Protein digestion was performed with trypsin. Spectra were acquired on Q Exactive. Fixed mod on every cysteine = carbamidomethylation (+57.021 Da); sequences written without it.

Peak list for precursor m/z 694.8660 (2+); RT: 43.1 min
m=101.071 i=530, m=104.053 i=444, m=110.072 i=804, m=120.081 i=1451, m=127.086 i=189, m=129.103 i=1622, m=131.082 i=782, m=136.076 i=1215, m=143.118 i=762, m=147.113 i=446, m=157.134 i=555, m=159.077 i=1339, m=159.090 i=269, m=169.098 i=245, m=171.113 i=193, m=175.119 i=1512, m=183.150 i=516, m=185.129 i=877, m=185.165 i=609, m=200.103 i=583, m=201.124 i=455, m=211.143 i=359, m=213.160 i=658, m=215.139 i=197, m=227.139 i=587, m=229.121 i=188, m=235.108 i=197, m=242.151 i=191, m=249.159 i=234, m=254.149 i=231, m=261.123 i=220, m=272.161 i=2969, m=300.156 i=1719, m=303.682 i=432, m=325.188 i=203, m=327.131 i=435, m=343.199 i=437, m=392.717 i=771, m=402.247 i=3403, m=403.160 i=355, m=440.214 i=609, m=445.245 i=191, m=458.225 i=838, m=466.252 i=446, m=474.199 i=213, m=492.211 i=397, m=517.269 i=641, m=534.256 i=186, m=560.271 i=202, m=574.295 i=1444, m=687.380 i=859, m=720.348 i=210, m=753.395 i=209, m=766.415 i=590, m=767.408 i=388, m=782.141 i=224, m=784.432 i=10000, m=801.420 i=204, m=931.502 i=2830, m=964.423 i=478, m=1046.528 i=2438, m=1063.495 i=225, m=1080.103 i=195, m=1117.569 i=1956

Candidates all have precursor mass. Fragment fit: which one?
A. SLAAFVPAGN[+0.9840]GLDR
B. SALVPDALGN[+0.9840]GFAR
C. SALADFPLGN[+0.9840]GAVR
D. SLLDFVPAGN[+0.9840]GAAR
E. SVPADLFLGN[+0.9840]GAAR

C, peptide SALADFPLGN[+0.9840]GAVR.

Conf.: 0.99
Assignments: y8 at 784.432; y4 at 402.247; b3 at 272.161; y9 at 931.502; y10 at 1046.528; y11 at 1117.569; int. LAD at 300.156; y1 at 175.119; Imm-F at 120.081; y6 at 574.295; b2 at 159.077; int. AL at 185.129; y7 at 687.380; b5 at 458.225; a2 at 131.082; y8^2+ at 392.717; int. LG-28 at 143.118; y5 at 517.269; b5-18 at 440.214; int. AL-28 at 157.134; int. PL-28 at 183.150; y9^2+ at 466.252; b4 at 343.199; y8-17 at 767.408; int. PL at 211.143; b3-18 at 254.149; b4-18 at 325.188; int. LG at 171.113